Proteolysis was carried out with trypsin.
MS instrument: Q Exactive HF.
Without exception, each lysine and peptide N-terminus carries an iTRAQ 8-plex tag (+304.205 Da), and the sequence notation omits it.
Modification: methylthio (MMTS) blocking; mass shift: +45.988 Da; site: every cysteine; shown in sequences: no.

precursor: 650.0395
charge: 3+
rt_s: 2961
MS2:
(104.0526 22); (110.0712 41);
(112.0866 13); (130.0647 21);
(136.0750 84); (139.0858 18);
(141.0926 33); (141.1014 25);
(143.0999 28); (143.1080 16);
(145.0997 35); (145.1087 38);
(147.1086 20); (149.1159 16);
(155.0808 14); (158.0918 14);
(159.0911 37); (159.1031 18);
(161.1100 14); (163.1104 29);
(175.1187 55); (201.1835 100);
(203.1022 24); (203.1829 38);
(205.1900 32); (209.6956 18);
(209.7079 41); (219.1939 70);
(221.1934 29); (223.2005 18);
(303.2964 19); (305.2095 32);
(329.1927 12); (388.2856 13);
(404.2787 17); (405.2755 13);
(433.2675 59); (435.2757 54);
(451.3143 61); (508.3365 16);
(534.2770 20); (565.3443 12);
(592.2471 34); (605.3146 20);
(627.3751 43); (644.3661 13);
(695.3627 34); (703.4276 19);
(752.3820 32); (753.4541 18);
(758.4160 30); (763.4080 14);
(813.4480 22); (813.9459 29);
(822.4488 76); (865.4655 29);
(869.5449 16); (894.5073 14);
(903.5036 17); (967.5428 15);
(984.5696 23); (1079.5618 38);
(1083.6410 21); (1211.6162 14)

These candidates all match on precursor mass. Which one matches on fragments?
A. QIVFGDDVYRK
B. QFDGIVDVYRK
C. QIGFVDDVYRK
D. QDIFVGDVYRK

(B)
Number of matched b and y ions: 7 for A, 12 for B, 7 for C and 8 for D.

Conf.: 99%
Annotation: [(451.3143, "y1"), (869.5449, "y4"), (435.2757, "y4 2+"), (984.5696, "y5"), (1083.6410, "y6"), (627.3751, "y8 2+"), (758.4160, "y10 2+"), (433.2675, "b1"), (695.3627, "b3"), (752.3820, "b4"), (865.4655, "b5"), (1079.5618, "b7"), (753.4541, "y3-NH3"), (967.5428, "y5-NH3"), (405.2755, "a1"), (644.3661, "prec-NH3 3+"), (112.0866, "imm R-NH3"), (136.0750, "imm Y"), (305.2095, "intact tag")]